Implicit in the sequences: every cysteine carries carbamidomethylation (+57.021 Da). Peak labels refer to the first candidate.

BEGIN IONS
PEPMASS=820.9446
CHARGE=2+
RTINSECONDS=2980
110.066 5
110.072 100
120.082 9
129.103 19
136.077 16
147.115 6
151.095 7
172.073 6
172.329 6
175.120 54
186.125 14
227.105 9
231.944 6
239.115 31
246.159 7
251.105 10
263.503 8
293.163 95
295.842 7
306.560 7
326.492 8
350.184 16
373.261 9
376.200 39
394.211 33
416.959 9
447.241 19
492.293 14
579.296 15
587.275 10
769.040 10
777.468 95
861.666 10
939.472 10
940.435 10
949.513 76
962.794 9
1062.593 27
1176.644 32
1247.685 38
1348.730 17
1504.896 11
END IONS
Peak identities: 175.120 y1, 373.261 y3, 777.468 y7, 949.513 y9, 1062.593 y10, 1176.644 y11, 1247.685 y12, 1348.730 y13, 293.163 b2, 394.211 b3, 579.296 b5, 376.200 b3-H2O, 447.241 b4-H2O, 239.115 HT internal, 110.072 imm(H), 120.082 imm(F)
Candidate: [Acetyl]-LHTANLGDSGFLVVR
Confidence: 0.99
Runners-up: nothing close
Modified residues: acetylation on the N-terminus
Chemical formula: C73H117N21O22
Precursor error: +3.9 ppm
Share of listed intensity explained: 73%
Neutral mass: 1639.875 Da

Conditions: Species of origin: Homo sapiens. The digesting enzyme was trypsin. Fragmentation method: HCD.